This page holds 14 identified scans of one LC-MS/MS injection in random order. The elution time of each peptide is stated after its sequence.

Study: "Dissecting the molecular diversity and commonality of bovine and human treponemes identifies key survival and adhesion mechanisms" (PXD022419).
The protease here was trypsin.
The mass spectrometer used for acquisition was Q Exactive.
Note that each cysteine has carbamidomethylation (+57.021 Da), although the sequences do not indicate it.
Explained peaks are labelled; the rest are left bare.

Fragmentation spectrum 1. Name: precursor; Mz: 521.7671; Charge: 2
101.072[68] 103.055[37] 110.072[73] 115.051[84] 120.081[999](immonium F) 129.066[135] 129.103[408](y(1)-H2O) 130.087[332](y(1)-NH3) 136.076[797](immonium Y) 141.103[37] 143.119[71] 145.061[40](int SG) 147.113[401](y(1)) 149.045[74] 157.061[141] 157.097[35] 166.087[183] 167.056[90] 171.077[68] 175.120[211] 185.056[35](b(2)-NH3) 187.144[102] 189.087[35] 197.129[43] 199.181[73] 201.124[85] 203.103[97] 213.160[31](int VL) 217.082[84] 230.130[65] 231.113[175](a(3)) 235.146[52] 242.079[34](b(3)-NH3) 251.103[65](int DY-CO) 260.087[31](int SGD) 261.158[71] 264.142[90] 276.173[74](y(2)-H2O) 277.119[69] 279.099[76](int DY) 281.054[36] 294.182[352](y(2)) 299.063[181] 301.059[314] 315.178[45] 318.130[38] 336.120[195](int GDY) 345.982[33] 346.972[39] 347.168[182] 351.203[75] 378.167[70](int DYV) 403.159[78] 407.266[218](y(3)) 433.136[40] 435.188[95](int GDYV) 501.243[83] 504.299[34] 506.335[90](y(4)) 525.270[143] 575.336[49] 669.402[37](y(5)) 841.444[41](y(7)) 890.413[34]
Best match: NSGDYVLFK (0.99)
Recorded at 45.6 min

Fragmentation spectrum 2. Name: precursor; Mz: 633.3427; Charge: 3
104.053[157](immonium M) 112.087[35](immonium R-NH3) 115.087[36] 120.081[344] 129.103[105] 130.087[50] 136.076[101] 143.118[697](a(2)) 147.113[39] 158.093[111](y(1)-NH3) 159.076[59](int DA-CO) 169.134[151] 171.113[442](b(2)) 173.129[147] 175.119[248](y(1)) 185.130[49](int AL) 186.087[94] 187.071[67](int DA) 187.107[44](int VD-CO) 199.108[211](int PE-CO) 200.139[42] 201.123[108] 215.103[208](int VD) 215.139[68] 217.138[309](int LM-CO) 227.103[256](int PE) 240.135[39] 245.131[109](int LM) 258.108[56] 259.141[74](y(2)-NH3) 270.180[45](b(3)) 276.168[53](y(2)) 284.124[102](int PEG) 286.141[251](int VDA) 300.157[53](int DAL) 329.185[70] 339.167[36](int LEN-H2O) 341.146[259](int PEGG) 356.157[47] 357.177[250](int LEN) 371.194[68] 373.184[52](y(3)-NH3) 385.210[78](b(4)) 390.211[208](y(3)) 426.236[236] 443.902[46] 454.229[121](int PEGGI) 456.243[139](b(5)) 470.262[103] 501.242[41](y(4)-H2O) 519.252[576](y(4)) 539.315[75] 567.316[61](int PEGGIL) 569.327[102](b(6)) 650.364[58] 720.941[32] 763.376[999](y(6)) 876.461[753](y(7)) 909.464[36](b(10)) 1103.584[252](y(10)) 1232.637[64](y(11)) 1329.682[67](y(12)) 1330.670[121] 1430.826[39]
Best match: AVVDALPEGGILMLENTR (0.99)
Recorded at 69.3 min

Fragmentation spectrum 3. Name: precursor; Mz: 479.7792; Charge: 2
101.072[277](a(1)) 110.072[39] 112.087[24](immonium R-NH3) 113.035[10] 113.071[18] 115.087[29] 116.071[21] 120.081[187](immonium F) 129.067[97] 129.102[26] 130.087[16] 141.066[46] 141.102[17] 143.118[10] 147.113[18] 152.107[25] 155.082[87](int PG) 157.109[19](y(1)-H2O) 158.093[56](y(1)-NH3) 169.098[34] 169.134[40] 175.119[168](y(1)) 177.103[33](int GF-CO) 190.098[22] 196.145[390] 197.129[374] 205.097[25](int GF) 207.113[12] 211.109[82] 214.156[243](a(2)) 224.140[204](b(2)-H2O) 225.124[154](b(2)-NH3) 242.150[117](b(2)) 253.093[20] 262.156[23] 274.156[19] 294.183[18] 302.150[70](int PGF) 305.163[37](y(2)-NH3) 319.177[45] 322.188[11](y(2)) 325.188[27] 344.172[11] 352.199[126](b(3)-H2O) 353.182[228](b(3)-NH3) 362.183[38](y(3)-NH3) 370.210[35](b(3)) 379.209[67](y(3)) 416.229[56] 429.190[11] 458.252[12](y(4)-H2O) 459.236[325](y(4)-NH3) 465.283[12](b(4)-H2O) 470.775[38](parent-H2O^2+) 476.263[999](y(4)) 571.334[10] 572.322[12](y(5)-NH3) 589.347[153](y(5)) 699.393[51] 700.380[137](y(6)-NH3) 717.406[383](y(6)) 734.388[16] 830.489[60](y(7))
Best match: QLQIPGFR (0.99)
Recorded at 51.0 min

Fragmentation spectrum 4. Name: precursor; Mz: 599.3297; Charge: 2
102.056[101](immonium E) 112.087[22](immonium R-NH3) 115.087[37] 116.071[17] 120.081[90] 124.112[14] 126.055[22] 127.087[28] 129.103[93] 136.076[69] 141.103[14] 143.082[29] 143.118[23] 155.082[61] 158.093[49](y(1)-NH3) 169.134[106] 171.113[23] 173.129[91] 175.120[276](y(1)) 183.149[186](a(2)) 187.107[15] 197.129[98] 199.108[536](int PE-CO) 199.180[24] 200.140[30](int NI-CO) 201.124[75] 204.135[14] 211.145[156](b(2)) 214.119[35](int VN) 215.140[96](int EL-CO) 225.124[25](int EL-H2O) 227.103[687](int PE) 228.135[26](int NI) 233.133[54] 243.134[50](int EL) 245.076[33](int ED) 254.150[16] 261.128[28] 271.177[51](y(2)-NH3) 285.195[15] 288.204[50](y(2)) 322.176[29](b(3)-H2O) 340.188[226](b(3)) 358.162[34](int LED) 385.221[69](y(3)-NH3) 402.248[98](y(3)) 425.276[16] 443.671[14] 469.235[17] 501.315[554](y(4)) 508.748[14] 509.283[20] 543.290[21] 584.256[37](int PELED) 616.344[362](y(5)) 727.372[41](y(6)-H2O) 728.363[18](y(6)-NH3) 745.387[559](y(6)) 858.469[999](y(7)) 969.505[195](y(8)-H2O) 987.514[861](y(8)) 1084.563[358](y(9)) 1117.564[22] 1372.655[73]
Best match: LPELEDVNIR (0.99)
Recorded at 50.4 min

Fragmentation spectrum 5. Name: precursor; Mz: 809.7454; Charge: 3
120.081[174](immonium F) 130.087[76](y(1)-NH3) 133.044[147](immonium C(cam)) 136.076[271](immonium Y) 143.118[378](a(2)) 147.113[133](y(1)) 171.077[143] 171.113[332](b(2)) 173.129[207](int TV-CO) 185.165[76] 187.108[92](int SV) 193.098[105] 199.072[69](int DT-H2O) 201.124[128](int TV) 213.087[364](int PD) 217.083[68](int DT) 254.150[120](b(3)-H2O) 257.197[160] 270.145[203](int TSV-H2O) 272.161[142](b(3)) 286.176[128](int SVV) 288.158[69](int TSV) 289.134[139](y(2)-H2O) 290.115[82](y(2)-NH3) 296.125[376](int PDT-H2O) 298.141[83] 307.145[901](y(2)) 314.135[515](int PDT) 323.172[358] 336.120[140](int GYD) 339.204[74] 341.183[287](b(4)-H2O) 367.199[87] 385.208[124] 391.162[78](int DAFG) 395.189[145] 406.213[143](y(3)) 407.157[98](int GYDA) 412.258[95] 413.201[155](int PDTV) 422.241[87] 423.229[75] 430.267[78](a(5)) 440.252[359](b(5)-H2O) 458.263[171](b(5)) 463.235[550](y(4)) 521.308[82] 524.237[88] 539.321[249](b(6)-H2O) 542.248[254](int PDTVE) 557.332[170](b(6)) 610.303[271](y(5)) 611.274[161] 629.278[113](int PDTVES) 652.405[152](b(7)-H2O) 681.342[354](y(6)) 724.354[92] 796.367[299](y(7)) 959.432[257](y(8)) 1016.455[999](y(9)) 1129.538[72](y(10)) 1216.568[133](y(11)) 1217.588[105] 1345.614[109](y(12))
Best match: GLTSVVIPDTVESIGYDAFGVCK (0.99)
Recorded at 76.9 min

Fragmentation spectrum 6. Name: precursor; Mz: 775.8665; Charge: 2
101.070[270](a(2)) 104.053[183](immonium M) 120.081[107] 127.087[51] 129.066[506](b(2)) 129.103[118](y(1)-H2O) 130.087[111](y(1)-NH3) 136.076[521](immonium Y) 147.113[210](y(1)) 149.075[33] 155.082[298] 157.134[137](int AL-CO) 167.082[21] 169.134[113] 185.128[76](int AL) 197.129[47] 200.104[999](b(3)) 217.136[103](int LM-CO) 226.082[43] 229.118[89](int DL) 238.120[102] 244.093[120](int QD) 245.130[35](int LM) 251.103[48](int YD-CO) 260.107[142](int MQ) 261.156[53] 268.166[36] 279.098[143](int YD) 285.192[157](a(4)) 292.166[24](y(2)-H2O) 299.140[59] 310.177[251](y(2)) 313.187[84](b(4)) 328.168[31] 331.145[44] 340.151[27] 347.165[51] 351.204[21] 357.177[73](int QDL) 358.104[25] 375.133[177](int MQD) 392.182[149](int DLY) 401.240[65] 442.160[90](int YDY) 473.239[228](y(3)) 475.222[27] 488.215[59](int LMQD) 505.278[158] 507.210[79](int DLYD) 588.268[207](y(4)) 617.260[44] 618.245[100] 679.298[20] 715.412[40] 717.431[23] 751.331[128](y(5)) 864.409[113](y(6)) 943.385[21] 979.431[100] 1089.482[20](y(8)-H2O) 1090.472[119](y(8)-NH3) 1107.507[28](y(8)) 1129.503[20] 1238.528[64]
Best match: GAALMQDLYDYYK (0.99)
Recorded at 64.1 min

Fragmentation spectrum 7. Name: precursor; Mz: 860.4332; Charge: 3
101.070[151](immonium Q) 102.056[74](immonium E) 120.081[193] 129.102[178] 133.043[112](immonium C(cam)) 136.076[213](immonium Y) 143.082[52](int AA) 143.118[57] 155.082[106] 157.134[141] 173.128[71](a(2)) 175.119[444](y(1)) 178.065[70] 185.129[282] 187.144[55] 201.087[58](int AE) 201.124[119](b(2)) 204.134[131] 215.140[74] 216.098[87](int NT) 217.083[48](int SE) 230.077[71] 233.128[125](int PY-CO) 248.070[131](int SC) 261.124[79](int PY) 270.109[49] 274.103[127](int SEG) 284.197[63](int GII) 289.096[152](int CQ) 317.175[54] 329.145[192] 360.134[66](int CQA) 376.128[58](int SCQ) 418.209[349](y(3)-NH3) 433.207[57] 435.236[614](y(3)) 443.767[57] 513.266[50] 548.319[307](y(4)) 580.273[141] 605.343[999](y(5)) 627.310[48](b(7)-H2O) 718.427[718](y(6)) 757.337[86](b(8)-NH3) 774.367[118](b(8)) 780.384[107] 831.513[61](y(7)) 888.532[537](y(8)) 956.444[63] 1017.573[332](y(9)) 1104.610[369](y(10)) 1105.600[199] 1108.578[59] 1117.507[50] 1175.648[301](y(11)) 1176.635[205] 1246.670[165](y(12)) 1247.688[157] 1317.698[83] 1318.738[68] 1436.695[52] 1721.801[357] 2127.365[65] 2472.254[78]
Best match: LSNTGTAELSCQAAASEGIIGLPYR (0.99)
Recorded at 61.1 min

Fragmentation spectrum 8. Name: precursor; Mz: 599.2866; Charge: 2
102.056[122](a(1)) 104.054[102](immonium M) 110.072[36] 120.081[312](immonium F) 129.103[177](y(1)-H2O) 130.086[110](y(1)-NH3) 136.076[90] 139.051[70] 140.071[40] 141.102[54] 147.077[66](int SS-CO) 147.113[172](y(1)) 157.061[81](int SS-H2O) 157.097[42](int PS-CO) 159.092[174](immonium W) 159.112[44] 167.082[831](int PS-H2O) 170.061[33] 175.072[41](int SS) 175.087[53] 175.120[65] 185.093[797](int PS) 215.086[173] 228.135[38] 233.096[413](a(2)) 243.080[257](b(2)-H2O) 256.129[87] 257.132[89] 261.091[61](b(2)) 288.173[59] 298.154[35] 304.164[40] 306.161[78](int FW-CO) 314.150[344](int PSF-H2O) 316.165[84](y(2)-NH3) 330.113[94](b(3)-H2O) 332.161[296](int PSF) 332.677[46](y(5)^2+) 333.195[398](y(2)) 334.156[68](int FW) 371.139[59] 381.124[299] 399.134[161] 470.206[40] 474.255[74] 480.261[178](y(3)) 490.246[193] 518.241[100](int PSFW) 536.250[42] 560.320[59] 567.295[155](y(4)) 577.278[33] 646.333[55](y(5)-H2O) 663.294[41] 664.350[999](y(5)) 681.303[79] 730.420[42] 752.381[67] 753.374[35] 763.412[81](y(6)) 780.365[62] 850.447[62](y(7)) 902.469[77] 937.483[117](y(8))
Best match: EMSSVPSFWK (0.99)
Probably mixed in: RMEYTVIGDAVNLASR, 3+, precursor 598.98. Ions: 175.120 y(1), 560.320 y(5), 681.303 b(5), 730.420 y(7), 902.469 y(9)
Recorded at 54.3 min

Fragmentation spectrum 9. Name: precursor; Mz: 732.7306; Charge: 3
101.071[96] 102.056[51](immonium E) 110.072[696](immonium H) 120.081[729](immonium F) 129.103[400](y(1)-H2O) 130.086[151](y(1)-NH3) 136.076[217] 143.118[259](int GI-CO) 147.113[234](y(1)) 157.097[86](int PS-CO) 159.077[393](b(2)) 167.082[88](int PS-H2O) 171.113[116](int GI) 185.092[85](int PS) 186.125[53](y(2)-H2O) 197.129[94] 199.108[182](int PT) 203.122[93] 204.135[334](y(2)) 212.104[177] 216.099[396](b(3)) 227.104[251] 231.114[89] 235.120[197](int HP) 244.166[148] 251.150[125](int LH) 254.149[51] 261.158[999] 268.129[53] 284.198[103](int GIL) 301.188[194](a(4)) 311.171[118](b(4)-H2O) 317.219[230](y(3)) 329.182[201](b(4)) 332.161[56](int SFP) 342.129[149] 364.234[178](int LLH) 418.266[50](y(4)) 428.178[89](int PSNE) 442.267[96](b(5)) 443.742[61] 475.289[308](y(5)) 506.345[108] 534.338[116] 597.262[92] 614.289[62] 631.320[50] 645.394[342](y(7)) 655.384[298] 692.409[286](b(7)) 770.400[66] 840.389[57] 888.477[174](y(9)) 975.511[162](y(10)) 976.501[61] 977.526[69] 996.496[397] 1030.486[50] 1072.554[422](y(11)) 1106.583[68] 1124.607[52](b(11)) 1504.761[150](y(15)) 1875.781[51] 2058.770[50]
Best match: SAGILLHPTSFPSNEGIGTLGK (0.99)
Recorded at 54.3 min

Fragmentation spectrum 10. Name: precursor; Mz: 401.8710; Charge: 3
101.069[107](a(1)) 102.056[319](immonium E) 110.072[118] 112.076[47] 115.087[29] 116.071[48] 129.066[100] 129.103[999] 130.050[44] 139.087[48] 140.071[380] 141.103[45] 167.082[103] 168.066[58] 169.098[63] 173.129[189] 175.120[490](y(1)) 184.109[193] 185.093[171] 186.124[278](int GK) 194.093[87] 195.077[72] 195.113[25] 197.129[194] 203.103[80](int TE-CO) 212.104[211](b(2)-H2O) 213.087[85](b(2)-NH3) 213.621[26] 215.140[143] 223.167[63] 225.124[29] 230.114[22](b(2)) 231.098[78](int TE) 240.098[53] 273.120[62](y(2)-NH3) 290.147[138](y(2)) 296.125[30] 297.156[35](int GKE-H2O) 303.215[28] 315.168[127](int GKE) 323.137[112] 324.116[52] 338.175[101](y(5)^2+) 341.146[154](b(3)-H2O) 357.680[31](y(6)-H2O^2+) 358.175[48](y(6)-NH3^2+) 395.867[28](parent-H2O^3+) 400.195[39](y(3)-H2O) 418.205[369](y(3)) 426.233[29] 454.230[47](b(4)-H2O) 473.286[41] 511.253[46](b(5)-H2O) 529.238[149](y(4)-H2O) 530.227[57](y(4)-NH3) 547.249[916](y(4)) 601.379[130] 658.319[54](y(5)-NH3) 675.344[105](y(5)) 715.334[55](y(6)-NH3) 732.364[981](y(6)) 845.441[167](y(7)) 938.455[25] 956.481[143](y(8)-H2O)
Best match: QTEIGKEQDR (0.99)
Recorded at 14.5 min

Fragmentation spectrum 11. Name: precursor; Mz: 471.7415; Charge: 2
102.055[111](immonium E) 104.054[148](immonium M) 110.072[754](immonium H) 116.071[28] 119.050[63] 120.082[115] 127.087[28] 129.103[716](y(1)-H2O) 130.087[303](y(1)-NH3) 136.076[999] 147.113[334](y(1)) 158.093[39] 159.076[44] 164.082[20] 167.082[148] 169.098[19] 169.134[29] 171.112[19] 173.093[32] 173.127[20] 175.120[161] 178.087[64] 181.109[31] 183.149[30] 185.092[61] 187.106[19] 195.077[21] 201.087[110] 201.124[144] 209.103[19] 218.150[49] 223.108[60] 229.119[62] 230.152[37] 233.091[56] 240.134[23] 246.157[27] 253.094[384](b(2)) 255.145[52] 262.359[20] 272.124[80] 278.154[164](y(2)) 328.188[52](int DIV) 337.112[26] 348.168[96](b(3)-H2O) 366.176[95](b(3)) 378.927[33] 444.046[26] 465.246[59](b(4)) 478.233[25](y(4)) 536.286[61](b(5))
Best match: HDIVAEMK (0.99)
Recorded at 24.5 min

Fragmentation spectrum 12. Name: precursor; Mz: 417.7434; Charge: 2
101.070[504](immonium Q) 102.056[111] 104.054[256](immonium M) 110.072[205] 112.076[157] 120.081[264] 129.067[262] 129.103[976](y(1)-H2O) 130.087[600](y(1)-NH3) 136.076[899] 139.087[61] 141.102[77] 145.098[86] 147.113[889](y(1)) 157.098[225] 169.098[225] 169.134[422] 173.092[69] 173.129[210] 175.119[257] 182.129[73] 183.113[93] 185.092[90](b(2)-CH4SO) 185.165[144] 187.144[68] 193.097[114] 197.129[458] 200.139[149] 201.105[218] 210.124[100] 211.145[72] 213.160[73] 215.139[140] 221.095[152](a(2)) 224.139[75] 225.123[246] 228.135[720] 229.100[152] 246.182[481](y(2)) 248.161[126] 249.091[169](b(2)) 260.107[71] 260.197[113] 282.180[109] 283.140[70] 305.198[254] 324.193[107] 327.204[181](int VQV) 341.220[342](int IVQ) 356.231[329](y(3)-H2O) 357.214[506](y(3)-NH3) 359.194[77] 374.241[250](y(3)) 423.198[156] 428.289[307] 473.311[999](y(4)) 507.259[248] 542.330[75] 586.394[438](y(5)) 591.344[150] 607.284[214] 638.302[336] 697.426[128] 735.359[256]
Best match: M(+15.99)TIVQVK (0.99)
Recorded at 24.5 min

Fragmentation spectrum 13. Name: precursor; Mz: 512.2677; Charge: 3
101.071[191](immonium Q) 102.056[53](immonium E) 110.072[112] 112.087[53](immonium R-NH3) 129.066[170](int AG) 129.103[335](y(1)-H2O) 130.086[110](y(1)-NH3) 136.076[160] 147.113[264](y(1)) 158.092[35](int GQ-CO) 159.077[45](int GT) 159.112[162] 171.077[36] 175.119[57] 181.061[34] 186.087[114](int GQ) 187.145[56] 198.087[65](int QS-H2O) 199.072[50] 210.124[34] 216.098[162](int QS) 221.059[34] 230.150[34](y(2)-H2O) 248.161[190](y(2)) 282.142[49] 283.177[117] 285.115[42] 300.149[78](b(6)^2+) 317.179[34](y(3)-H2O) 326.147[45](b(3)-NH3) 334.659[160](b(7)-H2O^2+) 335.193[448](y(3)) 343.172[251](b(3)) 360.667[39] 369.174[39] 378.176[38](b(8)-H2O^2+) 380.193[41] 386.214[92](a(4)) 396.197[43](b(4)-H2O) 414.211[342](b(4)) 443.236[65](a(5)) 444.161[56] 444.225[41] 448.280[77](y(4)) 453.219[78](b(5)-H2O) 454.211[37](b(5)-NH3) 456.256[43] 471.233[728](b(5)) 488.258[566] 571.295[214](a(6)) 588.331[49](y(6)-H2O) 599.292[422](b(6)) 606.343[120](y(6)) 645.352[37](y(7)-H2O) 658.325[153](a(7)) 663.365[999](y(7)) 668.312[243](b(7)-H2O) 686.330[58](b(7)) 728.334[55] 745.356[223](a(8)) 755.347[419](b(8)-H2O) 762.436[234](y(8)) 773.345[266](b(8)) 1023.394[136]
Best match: RGEAGQSSVGGTISTK (0.99)
Recorded at 19.5 min

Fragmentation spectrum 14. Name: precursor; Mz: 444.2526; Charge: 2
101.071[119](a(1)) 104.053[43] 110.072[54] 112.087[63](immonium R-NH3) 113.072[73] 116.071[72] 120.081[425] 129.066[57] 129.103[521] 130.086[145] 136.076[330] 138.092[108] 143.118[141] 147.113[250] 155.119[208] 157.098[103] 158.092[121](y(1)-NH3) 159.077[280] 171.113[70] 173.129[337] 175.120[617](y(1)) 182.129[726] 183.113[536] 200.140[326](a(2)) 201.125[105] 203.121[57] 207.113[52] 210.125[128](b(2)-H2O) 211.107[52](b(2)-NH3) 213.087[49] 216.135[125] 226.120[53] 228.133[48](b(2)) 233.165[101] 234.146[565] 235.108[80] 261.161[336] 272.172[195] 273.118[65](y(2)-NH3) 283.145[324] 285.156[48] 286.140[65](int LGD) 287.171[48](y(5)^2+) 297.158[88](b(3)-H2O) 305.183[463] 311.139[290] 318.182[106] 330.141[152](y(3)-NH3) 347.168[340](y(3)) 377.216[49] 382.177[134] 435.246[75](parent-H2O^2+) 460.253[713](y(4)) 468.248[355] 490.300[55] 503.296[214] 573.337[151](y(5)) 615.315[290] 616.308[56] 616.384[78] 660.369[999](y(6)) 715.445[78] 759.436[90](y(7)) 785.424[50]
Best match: QVSILGDR (0.99)
Probably mixed in: TGIFYASK, 2+, precursor 443.74. Ions: 147.113 y(1), 159.077 b(2), 234.146 y(2), 305.183 y(3), 468.248 y(4), 615.315 y(5), 785.424 y(7)
Recorded at 34.7 min